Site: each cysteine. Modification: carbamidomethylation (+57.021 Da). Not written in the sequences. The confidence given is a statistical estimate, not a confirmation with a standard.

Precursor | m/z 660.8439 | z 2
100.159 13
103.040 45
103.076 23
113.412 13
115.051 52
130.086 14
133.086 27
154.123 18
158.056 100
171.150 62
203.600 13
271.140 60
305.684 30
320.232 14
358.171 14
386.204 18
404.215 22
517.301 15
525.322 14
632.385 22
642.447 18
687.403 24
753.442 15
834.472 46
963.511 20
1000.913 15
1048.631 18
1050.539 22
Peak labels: y1-NH3 at 130.086, b1 at 158.056, b2 at 271.140, b3 at 358.171, y3-H2O at 386.204, y3 at 404.215, y4 at 517.301, y6 at 687.403, y7 at 834.472, y8 at 963.511, y9 at 1050.539
Match: (carb)-NLSEFGLIQEK
ID confidence: 90%
Modifications: carbamylation on the N-terminus; Monoisotopic mass: 1319.6721 Da; Bond coverage: 7 of 10; Taxon: Mus musculus; Measured neutral mass: 1319.673 Da; Order not shown by the fragments: G6-L7, Q9-K11

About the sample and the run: The biological material was derived from Mus musculus. Sample conditions: strain: NIH3T3; material: cell lysate; extract: biotinylated 20(S)-hydroxycholesterol probe pulldown. The enzyme used for digestion was trypsin. The experiment used HCD for fragmentation.